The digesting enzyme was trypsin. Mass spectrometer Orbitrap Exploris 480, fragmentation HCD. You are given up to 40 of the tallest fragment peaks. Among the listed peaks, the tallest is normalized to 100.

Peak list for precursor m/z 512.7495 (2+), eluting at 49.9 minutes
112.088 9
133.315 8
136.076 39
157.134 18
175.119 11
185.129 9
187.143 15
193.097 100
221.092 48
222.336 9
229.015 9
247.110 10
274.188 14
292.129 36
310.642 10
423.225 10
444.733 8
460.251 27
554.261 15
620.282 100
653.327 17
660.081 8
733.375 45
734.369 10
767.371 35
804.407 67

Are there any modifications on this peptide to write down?
Yes - carbamidomethylation on C5.

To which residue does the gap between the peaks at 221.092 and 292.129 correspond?
With a residue mass of 71.037, alanine (A) matches the gap of 71.037.

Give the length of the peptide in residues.
The peptide is 9 residues long.

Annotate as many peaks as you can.
175.119 y1 +R
274.188 y2 +V
460.251 y4 +GE
620.282 y5 +C[+57.0215]
310.642 y5^2
804.407 y7 +AI
221.092 b2 +GY
292.129 b3 +A
193.097 a2
157.134 int(AI-28)
185.129 int(AI)
112.088 imm. R-17
136.076 imm. Y

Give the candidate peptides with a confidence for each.
GYAIC[+57.0215]GEVR (secure)

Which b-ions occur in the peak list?
b2 and b3.

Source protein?
Small ribosomal subunit protein eS21 (BV898_11123, A0A1W0WHD7, Hypsibius exemplaris), residues 121 to 129.

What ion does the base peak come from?
m/z 193.097 is a2: the first 2 residues (GY), charge 1+, minus CO.